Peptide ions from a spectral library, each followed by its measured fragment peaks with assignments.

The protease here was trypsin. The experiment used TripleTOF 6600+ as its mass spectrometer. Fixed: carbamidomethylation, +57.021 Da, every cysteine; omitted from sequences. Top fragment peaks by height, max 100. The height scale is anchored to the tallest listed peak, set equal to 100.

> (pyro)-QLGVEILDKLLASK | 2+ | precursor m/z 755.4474
129.101 25 <y1-H2O>
207.034 50
219.122 12
219.157 12
221.078 25
295.100 62
305.180 37 <y3>
353.221 75
418.259 33 <y4>
453.255 25
470.302 25
485.179 25
486.818 25
510.257 50 <b5>
556.351 25
600.715 25
614.880 25 <y11(2+)>
623.349 62 <b6>
641.363 87
659.443 25 <y6>
662.295 25
692.331 25
712.419 25
746.430 25 <precursor-H2O(2+)>
767.491 25
774.474 79 <y7>
832.409 25
836.318 25
887.567 100 <y8>
941.454 37
968.465 25
1000.666 25
1129.692 49 <y10>
1205.738 25
1419.680 11
1492.641 12
Est. probability: 99%